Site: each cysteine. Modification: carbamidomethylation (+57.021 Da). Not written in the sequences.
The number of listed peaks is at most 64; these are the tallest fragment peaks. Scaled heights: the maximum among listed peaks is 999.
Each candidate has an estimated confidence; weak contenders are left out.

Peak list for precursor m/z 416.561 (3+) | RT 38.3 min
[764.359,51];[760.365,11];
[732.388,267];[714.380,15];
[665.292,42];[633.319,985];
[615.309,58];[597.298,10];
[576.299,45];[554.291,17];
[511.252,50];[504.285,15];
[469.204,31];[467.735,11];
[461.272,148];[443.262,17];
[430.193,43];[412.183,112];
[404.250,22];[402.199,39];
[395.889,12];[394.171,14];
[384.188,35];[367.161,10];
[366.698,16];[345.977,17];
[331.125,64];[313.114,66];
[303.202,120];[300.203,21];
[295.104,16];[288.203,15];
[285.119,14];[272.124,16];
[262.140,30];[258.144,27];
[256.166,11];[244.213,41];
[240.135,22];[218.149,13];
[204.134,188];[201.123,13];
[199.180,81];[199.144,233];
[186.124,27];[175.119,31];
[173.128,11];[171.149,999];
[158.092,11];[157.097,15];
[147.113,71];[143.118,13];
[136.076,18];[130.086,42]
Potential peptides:
1. LISGIVCKDDK 0.90
Modifications: only the fixed ones
Calculated monoisotopic mass: 1246.6591 Da
Cleavages seen: 6 of 10
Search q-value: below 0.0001
Species: Entamoeba histolytica
Fragment ions: 130.086 -> y1-17, 147.113 -> y1, 199.180 -> a2, 262.140 -> y2, 467.735 -> y8^2, 511.252 -> y9^2, 665.292 -> y5, 764.359 -> y6

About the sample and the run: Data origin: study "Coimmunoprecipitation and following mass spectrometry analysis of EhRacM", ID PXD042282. This one is from Entamoeba histolytica HM-1:IMSS. The sample: strain: HM-1:IMSS; material: trophozoites; genotype: HA-EhRacM overexpression; treatment: DSP crosslinking; medium: BIS medium; extract: anti-HA co-immunoprecipitation eluate. Protease: trypsin. MS instrument: Orbitrap Fusion Lumos.